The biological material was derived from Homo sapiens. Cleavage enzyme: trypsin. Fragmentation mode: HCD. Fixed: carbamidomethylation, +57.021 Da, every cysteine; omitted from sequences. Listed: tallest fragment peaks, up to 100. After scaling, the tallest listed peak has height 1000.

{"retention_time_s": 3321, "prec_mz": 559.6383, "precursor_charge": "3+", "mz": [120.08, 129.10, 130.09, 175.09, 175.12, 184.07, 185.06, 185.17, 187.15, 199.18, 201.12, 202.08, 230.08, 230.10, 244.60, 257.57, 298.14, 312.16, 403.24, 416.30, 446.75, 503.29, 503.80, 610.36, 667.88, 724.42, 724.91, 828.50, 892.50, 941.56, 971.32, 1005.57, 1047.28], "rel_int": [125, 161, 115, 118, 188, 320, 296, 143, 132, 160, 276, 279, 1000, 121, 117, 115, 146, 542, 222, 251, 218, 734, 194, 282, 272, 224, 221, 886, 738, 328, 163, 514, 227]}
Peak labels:
mz,ion
175.12,y1 +R
416.30,y3 +KL
403.24,y6(2+) +M(ox)EI
892.50,y7 +S
446.75,y7(2+)
1005.57,y8 +L
503.29,y8(2+)
610.36,y10(2+) +TL
667.88,y11(2+) +D
724.42,y12(2+) +L
230.08,b2 +ND
828.50,y7-CH4SO
202.08,a2
201.12,int. LS
Proposed peptide: NDLDTLLSM(ox)EIKLR
How sure: 99%
PTMs: oxidation on M9
Molecular formula: C71H125N19O25S
Precursor mass error: +6.9 ppm
Bonds covered: 8 of 13
Protein match: Engulfment and cell motility protein 1 (ELMO1, Q92556)
Protein positions: 684-697